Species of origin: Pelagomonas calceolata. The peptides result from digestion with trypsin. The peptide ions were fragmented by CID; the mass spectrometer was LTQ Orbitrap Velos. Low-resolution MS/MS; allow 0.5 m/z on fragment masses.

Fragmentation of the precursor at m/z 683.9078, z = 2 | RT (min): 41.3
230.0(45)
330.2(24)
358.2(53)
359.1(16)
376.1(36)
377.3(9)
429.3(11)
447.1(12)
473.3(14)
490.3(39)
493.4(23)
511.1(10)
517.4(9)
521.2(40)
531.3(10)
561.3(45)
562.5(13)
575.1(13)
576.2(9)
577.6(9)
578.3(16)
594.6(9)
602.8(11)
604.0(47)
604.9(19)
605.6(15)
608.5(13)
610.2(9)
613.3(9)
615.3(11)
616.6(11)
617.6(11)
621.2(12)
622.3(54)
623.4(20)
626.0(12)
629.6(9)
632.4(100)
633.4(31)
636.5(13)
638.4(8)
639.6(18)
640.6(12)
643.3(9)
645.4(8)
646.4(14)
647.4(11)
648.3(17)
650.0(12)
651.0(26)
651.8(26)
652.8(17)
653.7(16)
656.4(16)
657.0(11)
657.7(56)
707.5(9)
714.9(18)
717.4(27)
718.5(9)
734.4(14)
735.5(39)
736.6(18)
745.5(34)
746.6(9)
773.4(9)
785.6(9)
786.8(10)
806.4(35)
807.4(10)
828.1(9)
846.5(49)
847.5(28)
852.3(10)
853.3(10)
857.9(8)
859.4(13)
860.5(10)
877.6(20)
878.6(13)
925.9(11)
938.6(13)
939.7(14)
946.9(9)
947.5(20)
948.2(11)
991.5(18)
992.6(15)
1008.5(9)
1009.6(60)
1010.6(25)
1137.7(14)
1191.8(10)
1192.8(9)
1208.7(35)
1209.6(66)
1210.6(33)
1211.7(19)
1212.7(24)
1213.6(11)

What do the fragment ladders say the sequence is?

The precursor appears at m/z 683.9078 with charge 2+; its neutral mass is 1365.801 Da.

For the y series, read from the C-terminus and start from water plus a proton (19.018):
y1 376.1: +357.1 = K(+229.16)
y2 490.3: +114.2 = N
y3 561.3: +71.0 = A
y4 632.4: +71.1 = A
y5 745.5: +113.1 = L/I
y6 846.5: +101.0 = T
y7 1009.6: +163.1 = Y
Last y ion to whole peptide (MH+): 357.2 = Q with the terminal +229.16

b ladder (N-terminus first), start = proton (1.007):
b1 358.2: +357.2 = Q with the terminal +229.16
b2 521.2: +163.0 = Y
b3 622.3: +101.1 = T
b4 735.5: +113.2 = L/I
b5 806.4: +70.9 = A
b7 991.5: +185.1 = a gap (could be A + N, or G + Q, in either order)
Gap from the last b ion to MH+ - H2O: 357.3 = K(+229.16)

With a calculated mass of 1365.802 Da, [+229.1629]-QYTIAANK[+229.1629] is the matched peptide. Caveat: nothing in these steps tells L from I.

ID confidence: 0.99
Matched peaks: 330.2 is a1, 358.2 is b1, 359.1 is b1 13C, 376.1 is y1, 377.3 is y1 13C, 473.3 is y2-NH3, 490.3 is y2, 521.2 is b2, 561.3 is y3, 562.5 is y3 13C, 615.3 is y4-NH3, 622.3 is b3, 623.4 is b3 13C, 632.4 is y4, 633.4 is y4 13C, 717.4 is b4-H2O, 718.5 is b4-H2O 13C, 735.5 is b4, 736.6 is b4 13C, 745.5 is y5, 746.6 is y5 13C, 806.4 is b5, 807.4 is b5 13C, 846.5 is y6, 847.5 is y6 13C, 991.5 is b7, 1009.6 is y7, 1010.6 is y7 13C